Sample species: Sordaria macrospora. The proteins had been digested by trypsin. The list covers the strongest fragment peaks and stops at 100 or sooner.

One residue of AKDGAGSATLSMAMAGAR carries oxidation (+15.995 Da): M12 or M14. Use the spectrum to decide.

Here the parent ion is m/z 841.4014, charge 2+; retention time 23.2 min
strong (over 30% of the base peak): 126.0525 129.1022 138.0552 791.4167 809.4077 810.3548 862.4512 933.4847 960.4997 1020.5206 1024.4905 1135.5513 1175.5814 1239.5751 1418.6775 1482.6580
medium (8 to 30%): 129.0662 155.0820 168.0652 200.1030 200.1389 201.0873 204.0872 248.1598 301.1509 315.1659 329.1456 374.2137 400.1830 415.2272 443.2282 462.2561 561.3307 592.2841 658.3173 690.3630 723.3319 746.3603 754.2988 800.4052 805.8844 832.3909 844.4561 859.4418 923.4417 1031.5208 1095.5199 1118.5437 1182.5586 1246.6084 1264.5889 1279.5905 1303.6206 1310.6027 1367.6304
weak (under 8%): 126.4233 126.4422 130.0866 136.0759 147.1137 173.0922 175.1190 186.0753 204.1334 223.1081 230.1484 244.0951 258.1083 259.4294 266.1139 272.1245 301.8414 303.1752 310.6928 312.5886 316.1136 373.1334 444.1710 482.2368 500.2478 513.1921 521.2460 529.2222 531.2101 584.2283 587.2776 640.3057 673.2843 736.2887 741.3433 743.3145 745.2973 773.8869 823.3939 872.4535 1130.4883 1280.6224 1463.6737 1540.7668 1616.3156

What is seen for y(5) at 521.2460 and y(6) at 592.2841 fits M14 and does not fit M12. The modification lies on M14, hence AKDGAGSATLSMAM[Oxidation]AGAR.

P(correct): 99%
Assignments: y(1) = 175.1190; int AGA = 200.1030; b(2) = 200.1389; int KDG = 301.1509; y(3) = 303.1752; b(3) = 315.1659; y(4) = 374.2137; a(5) = 415.2272; b(5) = 443.2282; b(6)-H2O = 482.2368; b(6) = 500.2478; y(5) = 521.2460; b(7) = 587.2776; y(6) = 592.2841; b(8)-H2O = 640.3057; b(8) = 658.3173; y(7) = 723.3319; b(9)-H2O = 741.3433; y(8)-CH4SO = 746.3603; y(17)-CH4SO++ = 773.8869; y(17)++ = 805.8844; prec-CH4SO++ = 809.4077; y(8) = 810.3548; prec-H2O++ = 832.3909; a(10) = 844.4561; y(9)-CH4SO = 859.4418; b(10) = 872.4535; y(9) = 923.4417; y(10) = 1024.4905; y(11)-CH4SO = 1031.5208; y(11) = 1095.5199; y(13)-CH4SO = 1175.5814; y(12) = 1182.5586; y(13) = 1239.5751; y(14) = 1310.6027; y(15) = 1367.6304; y(16) = 1482.6580